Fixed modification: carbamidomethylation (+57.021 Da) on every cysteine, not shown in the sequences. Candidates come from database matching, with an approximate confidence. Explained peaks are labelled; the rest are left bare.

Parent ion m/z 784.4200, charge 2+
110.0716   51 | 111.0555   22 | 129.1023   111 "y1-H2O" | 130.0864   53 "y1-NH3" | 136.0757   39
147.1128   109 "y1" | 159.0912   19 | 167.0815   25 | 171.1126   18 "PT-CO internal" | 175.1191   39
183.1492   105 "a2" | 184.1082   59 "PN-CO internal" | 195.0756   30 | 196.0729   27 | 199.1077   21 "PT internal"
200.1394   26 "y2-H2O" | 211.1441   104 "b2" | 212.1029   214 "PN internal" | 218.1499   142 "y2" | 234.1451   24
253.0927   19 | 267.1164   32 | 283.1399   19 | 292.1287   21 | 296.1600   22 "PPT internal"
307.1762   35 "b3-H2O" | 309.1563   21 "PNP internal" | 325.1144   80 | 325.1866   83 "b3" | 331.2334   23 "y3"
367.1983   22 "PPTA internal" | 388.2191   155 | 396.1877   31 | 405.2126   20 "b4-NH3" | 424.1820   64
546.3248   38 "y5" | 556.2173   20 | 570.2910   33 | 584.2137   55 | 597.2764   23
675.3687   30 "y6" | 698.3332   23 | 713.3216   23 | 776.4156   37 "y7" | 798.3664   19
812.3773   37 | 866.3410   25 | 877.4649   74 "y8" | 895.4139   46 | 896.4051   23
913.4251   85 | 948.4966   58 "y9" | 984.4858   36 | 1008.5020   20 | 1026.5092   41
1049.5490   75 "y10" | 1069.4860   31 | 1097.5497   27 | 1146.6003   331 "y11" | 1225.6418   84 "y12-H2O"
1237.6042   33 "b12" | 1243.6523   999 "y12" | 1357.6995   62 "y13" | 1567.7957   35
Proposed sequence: LPNPPTATTENTIAK 0.99
PTMs: none | Calculated monoisotopic mass: 1566.8253 Da | Matched intensity: 70% | Order not shown by the fragments: L1-P2, N11-T12

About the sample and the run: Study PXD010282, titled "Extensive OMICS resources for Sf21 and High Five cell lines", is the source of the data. Organisms in this study: Spodoptera frugiperda and Trichoplusia ni. Conditions of this sample: strain: Sf21; material: cells; extract: tryptic peptides, high pH reversed-phase prefractionated; method: MaxQuant Andromeda peak list, HCD FTMS. Digestion of the proteins employed trypsin. The peak lists were processed by MaxQuant, which moves fragments of known charge to their 1+ m/z.